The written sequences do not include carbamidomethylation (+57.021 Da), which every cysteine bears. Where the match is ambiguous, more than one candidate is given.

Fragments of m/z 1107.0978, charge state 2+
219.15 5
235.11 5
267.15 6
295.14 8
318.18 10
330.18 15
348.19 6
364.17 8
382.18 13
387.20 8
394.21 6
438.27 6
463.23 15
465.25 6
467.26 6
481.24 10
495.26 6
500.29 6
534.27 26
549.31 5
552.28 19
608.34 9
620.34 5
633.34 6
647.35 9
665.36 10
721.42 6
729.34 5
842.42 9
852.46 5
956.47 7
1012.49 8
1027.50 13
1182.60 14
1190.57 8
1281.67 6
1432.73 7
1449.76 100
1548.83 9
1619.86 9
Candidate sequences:
* LSFFVAVPAVGLCMLNAYLK, 99%
Modifications: only the fixed ones; Molecular formula: C105H165N23O25S2; Theoretical neutral mass: 2212.1788 Da; Error: +1.0 ppm; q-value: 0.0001; From protein: Levy, isoform A (levy, Q9W1N3); Protein positions: 41-60; Observed mass: 2212.181 Da
Annotation:
219.15 5 unassigned
235.11 5 internal SF
267.15 6 internal FF-CO
295.14 8 internal FF
318.18 10 internal FVA
330.18 15 b3-H2O
348.19 6 b3
364.17 8 internal SFF-H2O
382.18 13 internal SFF
387.20 8 unassigned
394.21 6 internal FFV
438.27 6 internal PAVGL
463.23 15 unassigned
465.25 6 internal FFVA
467.26 6 a4
481.24 10 internal SFFV
495.26 6 b4
500.29 6 unassigned
534.27 26 unassigned
549.31 5 unassigned
552.28 19 unassigned
608.34 9 y5
620.34 5 unassigned
633.34 6 unassigned
647.35 9 b6-H2O
665.36 10 b6
721.42 6 y6
729.34 5 unassigned
842.42 9 unassigned
852.46 5 y7
956.47 7 unassigned
1012.49 8 y8
1027.50 13 unassigned
1182.60 14 y10
1190.57 8 unassigned
1281.67 6 y11
1432.73 7 y13-NH3
1449.76 100 y13
1548.83 9 y14
1619.86 9 y15

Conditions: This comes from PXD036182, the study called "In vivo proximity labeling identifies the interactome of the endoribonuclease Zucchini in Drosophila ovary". Sample organism: Drosophila melanogaster. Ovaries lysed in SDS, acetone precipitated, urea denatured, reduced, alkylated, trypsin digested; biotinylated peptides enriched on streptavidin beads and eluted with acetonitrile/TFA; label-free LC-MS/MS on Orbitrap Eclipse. Sample details: material: ovary; genotype: transgenic Zucchini-TurboID; treatment: bait: Zucchini-TurboID; extract: streptavidin-enriched biotinylated peptides. The proteins underwent trypsin digestion. Acquisition: HCD on Orbitrap Eclipse.